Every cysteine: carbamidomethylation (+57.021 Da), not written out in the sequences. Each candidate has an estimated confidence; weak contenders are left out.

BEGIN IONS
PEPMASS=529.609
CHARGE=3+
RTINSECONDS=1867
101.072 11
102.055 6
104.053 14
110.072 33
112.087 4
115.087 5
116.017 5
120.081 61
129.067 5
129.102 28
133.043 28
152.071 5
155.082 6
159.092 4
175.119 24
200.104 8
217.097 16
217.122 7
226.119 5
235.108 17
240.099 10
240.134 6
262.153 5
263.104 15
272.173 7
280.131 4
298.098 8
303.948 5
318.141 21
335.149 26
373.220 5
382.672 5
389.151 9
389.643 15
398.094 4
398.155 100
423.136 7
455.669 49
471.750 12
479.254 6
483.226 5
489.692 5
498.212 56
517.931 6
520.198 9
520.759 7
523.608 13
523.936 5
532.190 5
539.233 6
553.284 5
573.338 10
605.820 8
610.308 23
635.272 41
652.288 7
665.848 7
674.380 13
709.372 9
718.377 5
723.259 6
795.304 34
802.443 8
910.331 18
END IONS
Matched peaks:
- 175.12: y(1)
- 272.17: y(2)
- 373.22: y(3)
- 573.34: y(5)
- 674.38: y(6)
- 802.44: y(7)
- 665.85: y(12)²⁺
- 240.10: b(2)-NH3
- 101.07: a(1)
- 523.61: precursor-H2O³⁺
- 523.94: precursor-NH3³⁺
- 102.06: immonium E
- 112.09: immonium R-NH3
Best match: QQAEAEKQTSLTPR - fairly confident, 90%
Modified residues: none | Formula: C65H111N21O25 | Cleavages seen: 7 of 13 | Protein: ATP-dependent clpX-like chaperone, mitochondrial (Clpx, Q9JHS4) | Protein's organism: Mus musculus | Observed mass: 1585.805 Da | Residues the ladder does not order: A3-K7, S10-L11
Another precursor seems to contribute: FDCHYCR (2+, m/z 529.20): b(2) 263.10, y(2) 335.15, b(3) 423.14, y(3) 498.21, y(4) 635.27, b(5) 723.26, y(5) 795.30, y(6) 910.33

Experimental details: The sample analysed here came from Mus musculus. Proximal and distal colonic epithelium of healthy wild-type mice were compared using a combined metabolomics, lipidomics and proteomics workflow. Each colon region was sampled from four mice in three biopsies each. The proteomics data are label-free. Conditions of this sample: genotype: wild type; health: healthy. Proteins were cut into peptides with trypsin. Measured on Q Exactive HF-X (HCD).